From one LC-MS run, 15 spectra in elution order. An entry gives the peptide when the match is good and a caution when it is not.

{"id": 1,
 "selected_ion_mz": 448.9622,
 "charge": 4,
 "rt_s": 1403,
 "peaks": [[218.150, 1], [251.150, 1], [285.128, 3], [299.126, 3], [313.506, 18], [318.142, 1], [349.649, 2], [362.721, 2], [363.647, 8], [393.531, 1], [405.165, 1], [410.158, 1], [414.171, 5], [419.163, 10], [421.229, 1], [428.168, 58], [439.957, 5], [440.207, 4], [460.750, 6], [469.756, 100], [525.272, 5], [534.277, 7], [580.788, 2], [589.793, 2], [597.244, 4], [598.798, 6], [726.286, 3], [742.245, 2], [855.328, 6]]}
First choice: IHEGC(cam)EEPATH(ox)NALAK 35%
Peak identities: y2 218.150 | b2 251.150 | b5^2+ 299.126 | y9^3+ 313.506 | b6^2+ 363.647 | b7-H2O^2+ 419.163 | y8^2+ 421.229 | b7^2+ 428.168 | y9-H2O^2+ 460.750 | y9^2+ 469.756 | y10-H2O^2+ 525.272 | y10^2+ 534.277 | y11-H2O^2+ 589.793 | b5 597.244 | y11^2+ 598.798 | b6 726.286 | b7 855.328

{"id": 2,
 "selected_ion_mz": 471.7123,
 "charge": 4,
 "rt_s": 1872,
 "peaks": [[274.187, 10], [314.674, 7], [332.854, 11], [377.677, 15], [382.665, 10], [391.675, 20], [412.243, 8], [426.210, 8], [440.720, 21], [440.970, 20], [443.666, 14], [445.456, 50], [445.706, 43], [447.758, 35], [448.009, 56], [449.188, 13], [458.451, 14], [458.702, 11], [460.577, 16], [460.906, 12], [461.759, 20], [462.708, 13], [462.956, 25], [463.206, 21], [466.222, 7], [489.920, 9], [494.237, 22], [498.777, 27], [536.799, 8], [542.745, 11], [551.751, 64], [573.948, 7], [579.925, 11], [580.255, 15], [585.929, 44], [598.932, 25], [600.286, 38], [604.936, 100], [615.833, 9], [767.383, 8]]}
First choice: no confident match

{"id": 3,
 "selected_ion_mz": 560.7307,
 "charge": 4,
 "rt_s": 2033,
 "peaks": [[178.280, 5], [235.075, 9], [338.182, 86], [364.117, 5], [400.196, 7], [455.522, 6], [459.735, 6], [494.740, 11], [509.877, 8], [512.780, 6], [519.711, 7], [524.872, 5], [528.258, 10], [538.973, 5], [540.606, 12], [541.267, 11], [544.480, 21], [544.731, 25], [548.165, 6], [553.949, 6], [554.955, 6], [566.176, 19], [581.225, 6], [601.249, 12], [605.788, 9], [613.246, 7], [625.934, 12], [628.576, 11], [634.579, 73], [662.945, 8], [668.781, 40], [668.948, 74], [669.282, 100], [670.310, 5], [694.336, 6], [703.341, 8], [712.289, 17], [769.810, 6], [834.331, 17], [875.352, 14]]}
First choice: SM(ox)ESN(deam)GRPSTHYYGDSDYR selected as M+1 70%
Peak identities: b2 235.075 | y2 338.182 | b3 364.117 | b12^3+ 455.522 | b13^3+ 509.877 | y8^2+ 519.711 | p-CH4SO^4+ 544.480 | p-CH4SO^4+ iso1 544.731 | b5-H2O 548.165 | b5 566.176 | b11^2+ 601.249 | y16^3+ 625.934 | b17^3+ 634.579 | y17^3+ 668.948 | y17^3+ iso1 669.282 | y6 712.289 | y7 875.352

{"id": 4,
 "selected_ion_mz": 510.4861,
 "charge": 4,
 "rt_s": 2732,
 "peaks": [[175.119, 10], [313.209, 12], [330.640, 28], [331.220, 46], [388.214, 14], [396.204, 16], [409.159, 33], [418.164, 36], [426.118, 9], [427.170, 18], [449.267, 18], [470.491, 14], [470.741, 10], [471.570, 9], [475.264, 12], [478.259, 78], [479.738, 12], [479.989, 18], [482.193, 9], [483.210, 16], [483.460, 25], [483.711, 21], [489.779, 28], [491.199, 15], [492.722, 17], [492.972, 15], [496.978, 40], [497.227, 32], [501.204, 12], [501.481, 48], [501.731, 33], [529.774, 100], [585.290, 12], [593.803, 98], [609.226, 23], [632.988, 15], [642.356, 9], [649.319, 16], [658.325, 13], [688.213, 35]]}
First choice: ETHSDGPEQC(cam)ELVQ(deam)RPR 60% or ETHSDGPEQ(deam)C(cam)ELVQRPR 5%
Same sequence; the site is what is uncertain.
Peak identities for the leading candidate: y1 175.119 | y9^3+ 396.204 | b8-H2O^2+ 418.164 | b8^2+ 427.170 | y11^3+ 471.570 | b9-H2O^2+ 482.193 | b9^2+ 491.199 | y8^2+ 529.774 | y9-NH3^2+ 585.290 | y9^2+ 593.803 | b6-H2O 609.226 | y10-H2O^2+ 649.319 | y10^2+ 658.325

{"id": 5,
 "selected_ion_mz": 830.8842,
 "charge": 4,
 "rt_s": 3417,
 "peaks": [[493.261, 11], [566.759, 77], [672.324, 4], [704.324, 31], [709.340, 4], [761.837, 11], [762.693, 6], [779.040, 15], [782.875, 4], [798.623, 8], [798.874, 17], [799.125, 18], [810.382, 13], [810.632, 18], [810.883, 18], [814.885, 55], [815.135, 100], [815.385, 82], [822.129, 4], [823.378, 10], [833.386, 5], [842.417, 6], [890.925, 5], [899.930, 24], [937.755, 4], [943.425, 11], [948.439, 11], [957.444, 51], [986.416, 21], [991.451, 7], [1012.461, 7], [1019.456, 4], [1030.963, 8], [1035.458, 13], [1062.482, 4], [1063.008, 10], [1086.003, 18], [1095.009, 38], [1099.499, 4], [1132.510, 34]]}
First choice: ERPGSTGEGDLVSLREN(deam)DM(ox)KPPDNTDSASTK 90%
PTMs: deamidation on N17 and oxidation on M19
Cleavages seen: 13 of 30
Stretches of unproven order: P3-D10, V12-E16, P22-D23, T25-D26, S27-K31
Peak identities: y5 493.261 | y11^2+ 566.759 | y13-CH4SO^2+ 672.324 | y13^2+ 704.324 | y7 709.340 | y14^2+ 761.837 | b21^3+ 762.693 | y21^3+ 779.040 | y30^4+ 798.623 | y30^4+ iso1 798.874 | y30^4+ iso2 799.125 | p-CH4SO^4+ 814.885 | p-CH4SO^4+ iso1 815.135 | p-CH4SO^4+ iso2 815.385 | y8 823.378 | b23^3+ 833.386 | b16^2+ 842.417 | b17-H2O^2+ 890.925 | b17^2+ 899.930 | b26^3+ 943.425 | b18-H2O^2+ 948.439 | b18^2+ 957.444 | b10 986.416 | y29^3+ 1012.461 | b19^2+ 1030.963 | y10 1035.458 | b20-H2O^2+ 1086.003 | b20^2+ 1095.009 | b11 1099.499 | y11 1132.510

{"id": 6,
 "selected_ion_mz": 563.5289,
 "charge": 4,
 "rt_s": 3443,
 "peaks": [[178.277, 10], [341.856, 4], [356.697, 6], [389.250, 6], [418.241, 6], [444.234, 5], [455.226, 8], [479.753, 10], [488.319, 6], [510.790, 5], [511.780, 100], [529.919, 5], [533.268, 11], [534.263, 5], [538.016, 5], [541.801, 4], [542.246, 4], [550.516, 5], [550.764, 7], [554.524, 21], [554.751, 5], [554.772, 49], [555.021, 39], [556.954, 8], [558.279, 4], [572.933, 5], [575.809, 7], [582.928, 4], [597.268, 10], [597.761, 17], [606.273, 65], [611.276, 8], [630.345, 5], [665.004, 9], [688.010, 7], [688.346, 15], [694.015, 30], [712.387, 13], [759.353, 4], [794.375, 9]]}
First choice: unknown

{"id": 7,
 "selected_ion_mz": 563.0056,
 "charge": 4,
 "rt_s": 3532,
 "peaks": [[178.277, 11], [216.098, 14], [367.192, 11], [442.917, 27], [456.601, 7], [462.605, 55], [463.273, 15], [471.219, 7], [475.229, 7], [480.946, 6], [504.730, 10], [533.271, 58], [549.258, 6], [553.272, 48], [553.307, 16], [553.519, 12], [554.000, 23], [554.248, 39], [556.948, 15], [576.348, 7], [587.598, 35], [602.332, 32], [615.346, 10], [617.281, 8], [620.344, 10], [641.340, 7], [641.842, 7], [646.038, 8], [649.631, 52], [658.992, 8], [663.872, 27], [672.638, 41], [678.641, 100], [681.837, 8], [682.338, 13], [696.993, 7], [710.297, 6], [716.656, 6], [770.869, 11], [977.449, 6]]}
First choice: TNSPAW(ox)HDEFVTDVC(cam)NGRK 20% or TNSPAWH(ox)DEFVTDVC(cam)NGRK 10%
Same sequence; the site is what is uncertain.
Peak identities for the leading candidate: b2 216.098 | y6^2+ 367.192 | b5 471.219 | y8^2+ 475.229 | y15^3+ 617.281 | y16^3+ 649.631 | y17^3+ 678.641 | y18^3+ 716.656

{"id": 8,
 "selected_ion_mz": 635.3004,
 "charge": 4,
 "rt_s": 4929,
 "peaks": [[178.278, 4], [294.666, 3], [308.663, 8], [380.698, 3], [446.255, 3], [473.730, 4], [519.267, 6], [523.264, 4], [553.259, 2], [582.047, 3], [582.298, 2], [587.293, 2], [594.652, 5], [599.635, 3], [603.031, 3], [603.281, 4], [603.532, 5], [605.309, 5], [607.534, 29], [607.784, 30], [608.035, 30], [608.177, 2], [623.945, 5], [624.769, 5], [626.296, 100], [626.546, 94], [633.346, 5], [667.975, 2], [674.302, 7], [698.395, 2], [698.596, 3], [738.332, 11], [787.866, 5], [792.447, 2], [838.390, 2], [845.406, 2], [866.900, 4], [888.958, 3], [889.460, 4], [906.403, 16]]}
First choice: ARQYPW(kyn)GTVQVENEAHC(cam)DFVK 40%
Peak identities: b5^2+ 308.663 | b8-H2O^2+ 473.730 | b4 519.267 | b9-H2O^2+ 523.264 | b10-H2O^2+ 587.293 | y10^2+ 624.769 | y11^2+ 674.302 | y12^2+ 738.332 | y13^2+ 787.866 | y14^2+ 838.390 | b7-H2O 845.406 | y15^2+ 866.900

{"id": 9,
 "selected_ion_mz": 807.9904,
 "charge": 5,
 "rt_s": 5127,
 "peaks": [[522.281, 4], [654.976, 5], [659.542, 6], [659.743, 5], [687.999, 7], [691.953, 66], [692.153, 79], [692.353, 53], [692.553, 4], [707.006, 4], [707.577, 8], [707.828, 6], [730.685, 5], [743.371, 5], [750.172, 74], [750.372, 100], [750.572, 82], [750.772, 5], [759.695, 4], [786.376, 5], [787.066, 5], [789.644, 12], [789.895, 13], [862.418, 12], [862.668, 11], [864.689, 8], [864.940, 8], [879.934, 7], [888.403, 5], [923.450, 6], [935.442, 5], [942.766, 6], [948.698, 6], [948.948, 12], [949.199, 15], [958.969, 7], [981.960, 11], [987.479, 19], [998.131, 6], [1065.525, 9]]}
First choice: AFRSDSHGLGSSLTDSSSLGVGASC(cam)RPSSQPIM(ox)SQNLPK selected as M+1 55%
Peak identities: y9^2+ 522.281 | b20^3+ 654.976 | b21^3+ 687.999 | b22^3+ 707.006 | b23^3+ 730.685 | b24^3+ 759.695 | y15^2+ 879.934 | b18-NH3^2+ 888.403 | y16^2+ 923.450 | y17^2+ 958.969 | b20^2+ 981.960 | y18^2+ 987.479 | b30^3+ 998.131 | y20^2+ 1065.525

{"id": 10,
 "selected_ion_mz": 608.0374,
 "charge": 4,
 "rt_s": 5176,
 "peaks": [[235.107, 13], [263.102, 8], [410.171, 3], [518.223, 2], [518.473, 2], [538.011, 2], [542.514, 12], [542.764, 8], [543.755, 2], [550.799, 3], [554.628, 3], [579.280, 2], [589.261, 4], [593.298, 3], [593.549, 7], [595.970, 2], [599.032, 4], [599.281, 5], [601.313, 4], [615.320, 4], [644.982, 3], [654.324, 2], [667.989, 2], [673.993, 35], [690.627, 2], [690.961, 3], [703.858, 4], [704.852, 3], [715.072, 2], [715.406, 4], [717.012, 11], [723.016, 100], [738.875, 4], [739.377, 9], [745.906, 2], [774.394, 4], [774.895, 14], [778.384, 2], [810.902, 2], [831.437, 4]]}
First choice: DFFSM(ox)KPEW(ox)ENLNQSNVRR 25% or DFFSM(ox)KP(ox)EWENLNQSNVRR 10%
Same sequence; the site is what is uncertain.
Peak identities for the leading candidate: a2 235.107 | b2 263.102 | b3 410.171 | y17^4+ 542.514 | y17^4+ iso1 542.764 | y9^2+ 550.799 | y18^4+ 579.280 | y14^3+ 595.970 | y10^2+ 615.320 | y15^3+ 644.982 | y16^3+ 673.993 | y17^3+ 723.016

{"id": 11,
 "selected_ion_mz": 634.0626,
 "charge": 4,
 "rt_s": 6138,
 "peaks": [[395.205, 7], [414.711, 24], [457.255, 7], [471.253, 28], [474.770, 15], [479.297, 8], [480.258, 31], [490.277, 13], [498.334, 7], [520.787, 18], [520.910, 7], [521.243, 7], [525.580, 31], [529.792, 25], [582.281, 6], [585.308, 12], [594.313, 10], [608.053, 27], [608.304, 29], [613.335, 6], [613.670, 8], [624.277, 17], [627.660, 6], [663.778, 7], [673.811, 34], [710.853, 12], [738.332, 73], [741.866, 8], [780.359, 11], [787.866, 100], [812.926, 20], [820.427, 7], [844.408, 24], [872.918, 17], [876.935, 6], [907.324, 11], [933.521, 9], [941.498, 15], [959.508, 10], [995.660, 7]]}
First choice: GRLYPW(ox)GIVEVENQAHC(cam)DFVK 30% or GRLYP(ox)WGIVEVENQAHC(cam)DFVK 10%
Same sequence; the site is what is uncertain.
Peak identities for the leading candidate: b6^2+ 395.205 | b7-H2O^2+ 414.711 | b8-H2O^2+ 471.253 | b8^2+ 480.258 | b4 490.277 | b9-H2O^2+ 520.787 | y13^3+ 525.580 | b9^2+ 529.792 | y15^3+ 582.281 | b10-H2O^2+ 585.308 | b10^2+ 594.313 | y10^2+ 624.277 | y11^2+ 673.811 | y12^2+ 738.332 | y13^2+ 787.866 | y14^2+ 844.408 | y15^2+ 872.918 | b8-H2O 941.498 | b8 959.508

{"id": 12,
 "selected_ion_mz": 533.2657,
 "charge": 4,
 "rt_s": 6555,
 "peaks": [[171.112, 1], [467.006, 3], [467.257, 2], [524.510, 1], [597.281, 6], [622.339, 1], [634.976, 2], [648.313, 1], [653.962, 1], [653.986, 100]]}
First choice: no peptide assigned

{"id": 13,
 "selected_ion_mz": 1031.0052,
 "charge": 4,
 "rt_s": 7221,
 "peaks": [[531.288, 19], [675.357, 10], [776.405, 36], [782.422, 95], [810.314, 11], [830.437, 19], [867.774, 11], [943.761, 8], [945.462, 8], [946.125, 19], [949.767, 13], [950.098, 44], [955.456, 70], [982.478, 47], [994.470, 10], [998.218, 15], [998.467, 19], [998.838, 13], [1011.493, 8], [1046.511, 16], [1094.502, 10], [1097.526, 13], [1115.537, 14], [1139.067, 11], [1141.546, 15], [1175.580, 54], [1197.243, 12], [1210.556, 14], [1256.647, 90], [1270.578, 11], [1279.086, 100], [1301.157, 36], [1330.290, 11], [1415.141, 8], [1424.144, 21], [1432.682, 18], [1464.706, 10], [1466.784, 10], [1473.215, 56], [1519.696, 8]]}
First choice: RLNYQTPGSSAPSC(cam)PNISSMRDHPPIPITDLADNIER selected as M+1 90%
PTMs: carbamidomethylation on C14
Cleavages seen: 13 of 36
Stretches of unproven order: R1-Q5, P7-A11, P12-C14, P15-I17, S18-D22, P25-I26, P27-I28, L31-D33, N34-R37
Peak identities: y4 531.288 | b5 675.357 | b6 776.405 | y14^2+ 782.422 | y7 830.437 | y23^3+ 867.774 | y8 945.462 | b26^3+ 955.456 | y26^3+ 982.478 | y9 1046.511 | b30^3+ 1097.526 | y31^3+ 1115.537 | y20^2+ 1139.067 | b11 1175.580 | b33^3+ 1197.243 | b22^2+ 1210.556 | y11 1256.647 | b23-NH3^2+ 1270.578 | b23^2+ 1279.086 | y23^2+ 1301.157 | b26^2+ 1432.682 | y26-NH3^2+ 1464.706 | y13 1466.784 | y26^2+ 1473.215 | b14 1519.696

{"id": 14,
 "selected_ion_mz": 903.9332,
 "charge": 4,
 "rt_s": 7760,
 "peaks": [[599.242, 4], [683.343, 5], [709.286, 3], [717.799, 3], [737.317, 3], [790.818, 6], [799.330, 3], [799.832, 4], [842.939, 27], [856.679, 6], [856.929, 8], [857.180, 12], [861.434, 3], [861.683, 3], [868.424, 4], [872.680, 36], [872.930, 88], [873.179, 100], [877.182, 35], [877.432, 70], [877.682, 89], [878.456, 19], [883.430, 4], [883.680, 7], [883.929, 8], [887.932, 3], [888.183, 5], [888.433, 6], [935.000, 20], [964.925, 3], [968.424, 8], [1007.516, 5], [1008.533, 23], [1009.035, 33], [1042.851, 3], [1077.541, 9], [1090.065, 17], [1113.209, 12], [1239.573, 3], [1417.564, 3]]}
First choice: QM(diox)PDNRVQC(cam)C(cam)LYFIAPSGHGLKPLDIEFM(ox)K 35%
Peak identities: y5 683.343 | b11-NH3^2+ 709.286 | b11^2+ 717.799 | b12-NH3^2+ 790.818 | b12^2+ 799.330 | b12^2+ iso1 799.832 | y15^2+ 842.939 | y16^2+ 878.456 | p-CH4SO^4+ 887.932 | p-CH4SO^4+ iso1 888.183 | p-CH4SO^4+ iso2 888.433 | y17^2+ 935.000 | b15^2+ 964.925 | y18^2+ 1008.533 | y18^2+ iso1 1009.035 | y19^2+ 1090.065 | b11-NH3 1417.564

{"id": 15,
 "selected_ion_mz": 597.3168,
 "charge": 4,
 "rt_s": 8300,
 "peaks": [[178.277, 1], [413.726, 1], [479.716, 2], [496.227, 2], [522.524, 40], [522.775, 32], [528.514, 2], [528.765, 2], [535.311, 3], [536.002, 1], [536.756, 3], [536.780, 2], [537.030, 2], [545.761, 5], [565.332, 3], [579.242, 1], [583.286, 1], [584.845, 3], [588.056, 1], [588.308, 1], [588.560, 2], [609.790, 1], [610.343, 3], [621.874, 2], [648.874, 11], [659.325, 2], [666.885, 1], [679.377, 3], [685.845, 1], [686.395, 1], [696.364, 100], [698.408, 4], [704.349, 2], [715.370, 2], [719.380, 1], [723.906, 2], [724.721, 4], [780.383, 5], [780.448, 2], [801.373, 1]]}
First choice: LREDEGTW(kyn)VQVSLLHFVPTR 40%
Peak identities: b8^2+ 496.227 | y9^2+ 535.311 | b9-H2O^2+ 536.756 | b9^2+ 545.761 | y10^2+ 584.845 | b10^2+ 609.790 | y11^2+ 648.874 | b11^2+ 659.325 | y12^2+ 698.408 | b7 801.373

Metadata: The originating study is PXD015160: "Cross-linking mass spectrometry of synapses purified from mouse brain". Taxonomy: Mus musculus. Sample details: material: hippocampal synaptosomes; treatment: DSSO cross-linking. The protease used was trypsin. Fragmentation: CID; instrument: LTQ Orbitrap.